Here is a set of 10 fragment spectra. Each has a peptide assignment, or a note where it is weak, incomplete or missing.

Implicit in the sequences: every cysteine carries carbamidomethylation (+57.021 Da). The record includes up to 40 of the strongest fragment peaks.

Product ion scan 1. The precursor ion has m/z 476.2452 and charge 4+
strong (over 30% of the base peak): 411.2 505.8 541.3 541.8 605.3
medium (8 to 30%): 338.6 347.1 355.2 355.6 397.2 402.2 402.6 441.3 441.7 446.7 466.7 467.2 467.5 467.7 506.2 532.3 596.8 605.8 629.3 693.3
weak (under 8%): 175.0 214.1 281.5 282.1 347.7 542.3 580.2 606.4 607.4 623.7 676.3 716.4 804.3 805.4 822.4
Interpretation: QGHAADLQAETAAHNIVR
Estimated probability: 90%
What each peak is: y1 (175.0); y8^2+ (441.3); y9^2+ (505.8); y10^2+ (541.3); y11^2+ (605.3); b6 (580.2); b7 (693.3); b7^2+ (347.1); b8^2+ (411.2); b9^2+ (446.7); y10-H2O^2+ (532.3); b7-NH3 (676.3); b8-NH3 (804.3)

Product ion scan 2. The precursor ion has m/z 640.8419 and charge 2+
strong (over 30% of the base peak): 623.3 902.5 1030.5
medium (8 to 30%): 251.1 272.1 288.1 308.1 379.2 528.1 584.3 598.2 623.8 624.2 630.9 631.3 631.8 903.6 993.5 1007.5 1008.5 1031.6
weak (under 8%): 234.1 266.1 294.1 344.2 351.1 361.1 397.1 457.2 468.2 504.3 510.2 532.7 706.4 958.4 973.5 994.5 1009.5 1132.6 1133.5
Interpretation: LHGAPVMATDLR
Estimated probability: 99%
What each peak is: y2 (288.1); y4 (504.3); y8 (902.5); y9 (973.5); y10 (1030.5); y11^2+ (584.3); b2 (251.1); b3 (308.1); b4 (379.2); b10 (993.5); b2-NH3 (234.1); b4-H2O (361.1); a4 (351.1); prec-H2O^2+ (631.8); y8 isotope (903.6); b10 isotope (994.5); y10 isotope (1031.6)

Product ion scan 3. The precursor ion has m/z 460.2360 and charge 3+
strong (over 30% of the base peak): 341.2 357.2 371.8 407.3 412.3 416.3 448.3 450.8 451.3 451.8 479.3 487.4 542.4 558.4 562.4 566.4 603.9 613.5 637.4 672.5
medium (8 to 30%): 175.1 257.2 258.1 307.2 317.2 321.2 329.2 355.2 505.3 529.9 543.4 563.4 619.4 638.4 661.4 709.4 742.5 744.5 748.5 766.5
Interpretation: RVGASAAEASASSSK
Estimated probability: 99%
What each peak is: y3 (321.2); y5 (479.3); y6 (566.4); y7 (637.4); y8 (766.5); y13^2+ (562.4); b6 (542.4); b7 (613.5); b7^2+ (307.2); b8 (742.5); b8^2+ (371.8); b9^2+ (407.3); b10^2+ (450.8); b12^2+ (529.9); y7-H2O (619.4); b6 isotope (543.4); y7 isotope (638.4)

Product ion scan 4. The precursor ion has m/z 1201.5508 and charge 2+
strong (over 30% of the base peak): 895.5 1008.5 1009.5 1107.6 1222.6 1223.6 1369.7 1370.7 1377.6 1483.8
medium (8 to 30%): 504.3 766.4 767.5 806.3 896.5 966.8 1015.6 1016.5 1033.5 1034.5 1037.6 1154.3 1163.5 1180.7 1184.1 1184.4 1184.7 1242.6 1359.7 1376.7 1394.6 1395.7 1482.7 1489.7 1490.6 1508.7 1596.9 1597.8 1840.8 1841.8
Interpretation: SLETMDENLFDVIEDFIDEK
Estimated probability: 99%
What each peak is: y4 (504.3); y6 (766.4); y7 (895.5); y8 (1008.5); y9 (1107.6); y10 (1222.6); y11 (1369.7); y12 (1482.7); y13 (1596.9); y15 (1840.8); b7 (806.3); b9 (1033.5); b10 (1180.7); b12 (1394.6); b9-H2O (1015.6); b10-NH3 (1163.5); b12-H2O (1376.7); b12-NH3 (1377.6); b13-H2O (1489.7); b13-NH3 (1490.6); y6 isotope (767.5); y7 isotope (896.5); y8 isotope (1009.5); b9 isotope (1034.5); y10 isotope (1223.6); y11 isotope (1370.7); b12 isotope (1395.7); y13 isotope (1597.8); y15 isotope (1841.8)

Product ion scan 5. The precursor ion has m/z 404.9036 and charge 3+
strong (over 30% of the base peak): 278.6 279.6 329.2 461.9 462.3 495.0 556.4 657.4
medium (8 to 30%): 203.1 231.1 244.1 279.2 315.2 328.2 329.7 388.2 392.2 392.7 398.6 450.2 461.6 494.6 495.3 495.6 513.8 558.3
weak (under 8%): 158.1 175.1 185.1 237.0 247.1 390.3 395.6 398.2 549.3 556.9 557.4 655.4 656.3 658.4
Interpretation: HIHVAVPANVR
Estimated probability: 99%
What each peak is: y1 (175.1); y5 (556.4); y5^2+ (278.6); y6 (655.4); y6^2+ (328.2); b4^2+ (244.1); b5 (558.3); b6 (657.4); b6^2+ (329.2); y1-NH3 (158.1); y3 or b3 (388.2); b6 isotope (658.4)

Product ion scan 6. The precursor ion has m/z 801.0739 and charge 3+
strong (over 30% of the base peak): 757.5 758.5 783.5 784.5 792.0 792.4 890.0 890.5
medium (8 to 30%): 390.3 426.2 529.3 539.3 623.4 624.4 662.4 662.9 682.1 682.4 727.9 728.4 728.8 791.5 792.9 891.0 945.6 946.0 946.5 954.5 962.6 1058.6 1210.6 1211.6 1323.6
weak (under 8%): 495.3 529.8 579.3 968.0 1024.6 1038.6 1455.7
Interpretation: IMLHQPSGGYQGVAHDIEIHAK
Estimated probability: 60%
What each peak is: y8 (962.6); y17^2+ (890.0); y19^3+ (682.4); b4 (495.3); b5 (623.4); b20^3+ (728.8); y5-H2O (579.3); b5 isotope (624.4)

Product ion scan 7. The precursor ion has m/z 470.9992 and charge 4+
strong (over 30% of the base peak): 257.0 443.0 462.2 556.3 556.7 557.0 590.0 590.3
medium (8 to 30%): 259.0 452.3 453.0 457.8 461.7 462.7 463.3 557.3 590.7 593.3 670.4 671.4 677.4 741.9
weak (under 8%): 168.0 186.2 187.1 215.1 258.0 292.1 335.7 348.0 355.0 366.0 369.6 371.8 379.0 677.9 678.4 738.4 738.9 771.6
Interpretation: ITGKKPMAGNNVSHANNK
Estimated probability: 90%
What each peak is: y5^2+ (292.1); y6 (670.4); y6^2+ (335.7); y13^2+ (677.4); y13^3+ (452.3); y17^3+ (590.0); b2 (215.1); b7^2+ (379.0); b9^2+ (443.0); b11^2+ (557.0); b7-H2O (738.4); a2 (187.1)

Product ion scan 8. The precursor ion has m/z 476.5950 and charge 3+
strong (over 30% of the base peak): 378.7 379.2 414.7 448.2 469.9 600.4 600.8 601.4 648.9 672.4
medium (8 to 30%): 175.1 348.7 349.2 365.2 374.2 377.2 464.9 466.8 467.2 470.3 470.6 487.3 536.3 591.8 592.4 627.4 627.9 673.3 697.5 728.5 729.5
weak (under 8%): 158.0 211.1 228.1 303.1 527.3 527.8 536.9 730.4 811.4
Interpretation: AREEADRIIAGAR
Estimated probability: 99%
What each peak is: y1 (175.1); y3 (303.1); y4 (374.2); y5 (487.3); y6 (600.4); y7^2+ (378.7); y10^2+ (536.3); y11^2+ (600.8); b6 (672.4); b7^2+ (414.7); b12^2+ (627.4); y5-NH3 (470.3); y10-H2O^2+ (527.3); b2-NH3 (211.1); b7-NH3 (811.4); b11^2+ or y11-H2O^2+ (591.8); prec-H2O^3+ (470.6); b6 isotope (673.3)

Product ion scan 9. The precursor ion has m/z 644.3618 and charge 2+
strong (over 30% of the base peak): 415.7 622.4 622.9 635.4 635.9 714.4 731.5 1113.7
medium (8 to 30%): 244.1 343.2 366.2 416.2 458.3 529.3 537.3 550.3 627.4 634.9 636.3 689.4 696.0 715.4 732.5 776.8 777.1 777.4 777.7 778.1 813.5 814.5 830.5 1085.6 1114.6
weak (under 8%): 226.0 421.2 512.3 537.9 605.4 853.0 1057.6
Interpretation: TLNEVPGRFVR
Estimated probability: 99%
What each peak is: y3 (421.2); y6 (731.5); y6^2+ (366.2); y7 (830.5); y7^2+ (415.7); y9^2+ (537.3); b4 (458.3); b10 (1113.7); y6-NH3 (714.4); y7-NH3 (813.5); a10 (1085.6); prec-H2O^2+ (635.4); y6-NH3 isotope (715.4); y6 isotope (732.5); y7-NH3 isotope (814.5); b10 isotope (1114.6)

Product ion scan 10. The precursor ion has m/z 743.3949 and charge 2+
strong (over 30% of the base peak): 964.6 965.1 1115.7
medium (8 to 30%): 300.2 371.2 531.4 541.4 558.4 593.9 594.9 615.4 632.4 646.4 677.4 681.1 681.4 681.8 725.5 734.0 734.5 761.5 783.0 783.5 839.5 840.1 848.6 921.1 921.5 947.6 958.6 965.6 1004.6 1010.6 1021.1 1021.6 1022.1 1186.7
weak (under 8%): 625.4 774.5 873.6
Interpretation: IWAPASVDTALWR
Estimated probability: 90%
What each peak is: y5 (646.4); y6 (761.5); y8 (947.6); y10 (1115.7); y10^2+ (558.4); y11 (1186.7); y11^2+ (593.9); b2 (300.2); b3 (371.2); b7 (725.5); prec-H2O^2+ (734.5)

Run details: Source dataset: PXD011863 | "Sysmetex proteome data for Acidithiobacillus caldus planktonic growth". The specimen is from Acidithiobacillus caldus. The protease here was trypsin. Data were collected on LTQ Orbitrap Elite. Fragment tolerance: 0.5 m/z.